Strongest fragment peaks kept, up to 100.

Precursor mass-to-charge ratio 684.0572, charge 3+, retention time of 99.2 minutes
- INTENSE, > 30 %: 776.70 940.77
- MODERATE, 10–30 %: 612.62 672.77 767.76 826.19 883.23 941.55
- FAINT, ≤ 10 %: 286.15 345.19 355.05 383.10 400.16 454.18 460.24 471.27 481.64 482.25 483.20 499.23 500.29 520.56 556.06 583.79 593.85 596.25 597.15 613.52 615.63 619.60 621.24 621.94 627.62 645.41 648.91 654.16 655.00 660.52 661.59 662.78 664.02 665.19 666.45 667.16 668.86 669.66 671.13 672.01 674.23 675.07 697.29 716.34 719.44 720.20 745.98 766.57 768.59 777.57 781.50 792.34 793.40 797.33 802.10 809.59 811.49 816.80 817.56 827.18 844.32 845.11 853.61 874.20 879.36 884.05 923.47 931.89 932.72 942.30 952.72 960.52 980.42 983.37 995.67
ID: AVDNVNTIIAPALIGKDPTK
Chance of being right: 0.99
Next best: none
Chemical formula: C91H156N24O29
Calculated mass: 2049.1470 Da
Error: +1.3 ppm
Matched intensity: 58%
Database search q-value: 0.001
Source protein: phosphopyruvate hydratase (KIW84_031434, A0A9D4XT24)
Residues: 66-85
Neutral mass: 2049.150 Da
Identified fragments:
940.77 y(18)++
776.70 y(15)++
612.62 y(12)++
883.23 y(17)++
767.76 y(15)-H2O++ or y(15)-NH3++
826.19 y(16)++
499.23 b(5)
668.86 y(13)++
482.25 b(5)-NH3
719.44 y(14)++
556.06 y(11)++
345.19 y(3)
520.56 y(10)++
483.20 b(5)-NH3 isotope
500.29 b(5) isotope

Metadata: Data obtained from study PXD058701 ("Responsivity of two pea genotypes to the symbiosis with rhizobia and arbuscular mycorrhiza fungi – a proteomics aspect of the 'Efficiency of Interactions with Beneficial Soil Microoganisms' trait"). Sample source (organism): Lathyrus oleraceus. The study compares root proteome responses of a highly symbiotically responsive pea genotype (k-8274) and a low-responsive genotype (k-3358) grown in non-sterile soil. Plants were left uninoculated, given mineral nitrogen, inoculated with rhizobia, or co-inoculated with rhizobia and arbuscular mycorrhizal fungi, and roots were harvested after four weeks. This deposit holds only a subset of runs (control and rhizobia plus AMF). Recorded for this sample: strain: k-8274 (cv. Vendevil, highly responsive); material: root; treatment: Rhizobium leguminosarum bv. viciae RCAM 1026 + arbuscular mycorrhizal fungi; time: 4 weeks growth; medium: non-sterile soil. Enzymatic digestion was performed using trypsin. Fragment spectra were generated by CID and measured on LTQ Orbitrap. Low-resolution MS/MS; allow 0.5 m/z on fragment masses.